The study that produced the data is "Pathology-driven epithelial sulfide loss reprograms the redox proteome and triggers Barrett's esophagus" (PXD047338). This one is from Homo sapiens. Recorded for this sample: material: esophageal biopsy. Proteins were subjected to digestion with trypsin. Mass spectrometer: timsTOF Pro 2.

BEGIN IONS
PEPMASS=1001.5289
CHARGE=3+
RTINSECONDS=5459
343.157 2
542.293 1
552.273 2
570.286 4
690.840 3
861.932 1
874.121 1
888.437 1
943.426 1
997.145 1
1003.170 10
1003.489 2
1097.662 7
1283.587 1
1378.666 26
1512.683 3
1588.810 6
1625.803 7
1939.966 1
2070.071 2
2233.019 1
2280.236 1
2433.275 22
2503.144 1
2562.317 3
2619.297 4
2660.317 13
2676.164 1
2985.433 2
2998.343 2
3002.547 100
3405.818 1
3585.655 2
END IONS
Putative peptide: GGLGVGEPGPLGGGGSGGPQM(ox)GLPPPPPALRPR
Match confidence: 60%
Other candidates: none close
Neutral mass: 3001.565 Da
Peak assignments:
1097.662: y10+
2433.275: y26+
2562.317: y27+ +E
570.286: b7+
552.273: b7-H2O+
542.293: a7+
3002.547: p+